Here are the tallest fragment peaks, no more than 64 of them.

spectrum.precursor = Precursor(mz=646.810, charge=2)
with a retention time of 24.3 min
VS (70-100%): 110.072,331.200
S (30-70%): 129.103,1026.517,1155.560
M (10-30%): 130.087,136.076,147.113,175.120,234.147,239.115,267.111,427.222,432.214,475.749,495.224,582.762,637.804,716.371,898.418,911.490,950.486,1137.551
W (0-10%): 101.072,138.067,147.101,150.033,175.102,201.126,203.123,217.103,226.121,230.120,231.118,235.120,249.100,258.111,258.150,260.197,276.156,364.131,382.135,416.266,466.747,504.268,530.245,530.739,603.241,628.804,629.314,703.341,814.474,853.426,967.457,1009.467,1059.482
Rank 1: HEDLVNSIESK with a sodium ion in place of a proton (+21.982 Da) (unlocalised)
Est. probability: 0.90
Protein: Cytochrome b-c1 complex subunit 1, mitochondrial (COR1, P07256)
Residues: 216-226
Protein's organism: Saccharomyces cerevisiae
Observed mass: 1291.605 Da
Explained peaks: {"110.07": "imm H", "129.10": "y1-H2O", "130.09": "y1-NH3", "147.11": "y1", "201.13": "SI internal", "234.15": "y2", "239.12": "a2", "249.10": "b2-H2O", "267.11": "b2", "364.13": "b3-H2O", "382.14": "b3", "495.22": "b4", "530.25": "b9 2+", "637.80": "parent-H2O 2+", "911.49": "y8", "1026.52": "y9", "1059.48": "b9", "1137.55": "y10-H2O", "1155.56": "y10"}

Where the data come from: Derived from Saccharomyces cerevisiae. Experimental condition: material: mitochondria; genotype: fmp40 deletion; method: Orbitrap Exploris 480, DDA positive mode. Enzymatic digestion was performed using trypsin. The method of fragmentation was HCD.